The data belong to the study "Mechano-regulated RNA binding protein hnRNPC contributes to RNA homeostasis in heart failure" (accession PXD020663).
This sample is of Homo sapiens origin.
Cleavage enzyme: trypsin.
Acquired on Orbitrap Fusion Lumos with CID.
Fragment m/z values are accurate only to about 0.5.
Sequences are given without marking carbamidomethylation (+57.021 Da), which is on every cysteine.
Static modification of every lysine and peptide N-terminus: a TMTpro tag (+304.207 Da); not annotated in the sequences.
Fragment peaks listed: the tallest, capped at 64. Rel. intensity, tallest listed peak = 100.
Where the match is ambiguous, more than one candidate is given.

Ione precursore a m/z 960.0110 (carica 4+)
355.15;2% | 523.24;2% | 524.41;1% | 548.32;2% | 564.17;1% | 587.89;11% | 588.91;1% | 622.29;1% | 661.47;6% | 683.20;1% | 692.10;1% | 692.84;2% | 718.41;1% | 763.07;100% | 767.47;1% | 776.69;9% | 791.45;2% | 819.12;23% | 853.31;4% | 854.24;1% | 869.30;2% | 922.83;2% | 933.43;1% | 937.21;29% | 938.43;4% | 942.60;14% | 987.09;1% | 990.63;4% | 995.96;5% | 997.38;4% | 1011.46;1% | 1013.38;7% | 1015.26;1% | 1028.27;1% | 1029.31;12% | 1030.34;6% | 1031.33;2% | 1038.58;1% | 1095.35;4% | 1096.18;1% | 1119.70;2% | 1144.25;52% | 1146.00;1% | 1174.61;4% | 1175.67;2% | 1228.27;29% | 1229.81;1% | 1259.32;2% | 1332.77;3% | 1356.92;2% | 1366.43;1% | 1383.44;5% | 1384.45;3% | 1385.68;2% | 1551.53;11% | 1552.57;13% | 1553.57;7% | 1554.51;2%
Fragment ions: 1174.61 y5; 587.89 y5²⁺; 661.47 y6²⁺; 791.45 y8²⁺; 1095.35 y15²⁺; 763.07 y16³⁺; 819.12 y18³⁺; 942.60 y21³⁺; 853.31 b4; 1013.38 b5; 1383.44 b8; 1551.53 b10; 776.69 b10²⁺; 854.24 b4+i; 1175.67 y5+i; 1384.45 b8+i; 1552.57 b10+i
Peptide call: CCVECP[Oxidation]PCPAPPVAGPSVFLFPPKPK (tentative, 40%) / CCVECPP[Oxidation]CPAPPVAGPSVFLFPPKPK (doubtful, 30%) / other (doubtful, 30%)
These differ only in where the modification sits.
Measured neutral mass: 3836.015 Da